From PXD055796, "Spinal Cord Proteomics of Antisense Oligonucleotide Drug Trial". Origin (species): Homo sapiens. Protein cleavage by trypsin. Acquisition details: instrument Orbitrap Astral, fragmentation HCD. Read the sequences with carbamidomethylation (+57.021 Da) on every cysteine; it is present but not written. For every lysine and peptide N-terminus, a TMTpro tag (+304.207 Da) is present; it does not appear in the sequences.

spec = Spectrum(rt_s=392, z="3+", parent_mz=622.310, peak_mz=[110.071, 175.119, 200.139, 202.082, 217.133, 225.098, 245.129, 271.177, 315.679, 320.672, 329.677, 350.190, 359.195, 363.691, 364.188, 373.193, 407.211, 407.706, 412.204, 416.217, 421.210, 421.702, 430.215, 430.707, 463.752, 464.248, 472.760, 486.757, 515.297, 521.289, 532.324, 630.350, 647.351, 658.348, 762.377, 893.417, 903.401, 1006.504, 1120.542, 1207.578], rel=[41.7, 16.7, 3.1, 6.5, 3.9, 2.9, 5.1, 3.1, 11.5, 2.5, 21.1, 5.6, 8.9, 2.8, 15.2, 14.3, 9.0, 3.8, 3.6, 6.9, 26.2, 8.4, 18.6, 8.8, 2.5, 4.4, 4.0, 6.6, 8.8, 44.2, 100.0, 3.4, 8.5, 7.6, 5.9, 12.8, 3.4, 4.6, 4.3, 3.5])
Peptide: TN[+0.9840]HSNIMDDPFIR
Match probability: 0.98
Mods: deamidation on N2
Elemental formula: C74[13C]7H126N20[15N]2O26S
Calculated mass: 1863.9110 Da
Explained intensity: 84%
Cleavages seen: 9 of 12
Source protein: COP9 signalosome complex subunit 2 (COPS2, P61201)
Species: Homo sapiens
Measured neutral mass: 1863.908 Da
Ion assignments: 110.071 immonium H, 175.119 y1, 202.082 internal SN, 217.133 internal PF-CO, 225.098 internal HS, 245.129 internal PF, 271.177 y2-NH3, 320.672 b3-H2O^2+, 329.677 b3^2+, 364.188 b4-H2O^2+, 373.193 b4^2+, 421.210 b5-H2O^2+, 421.702 b5-NH3^2+, 430.215 b5^2+, 486.757 b6^2+, 515.297 y4-NH3, 521.289 b2, 532.324 y4, 630.350 a3, 647.351 y5, 658.348 b3, 762.377 y6, 893.417 y7, 1006.504 y8, 1120.542 y9, 1207.578 y10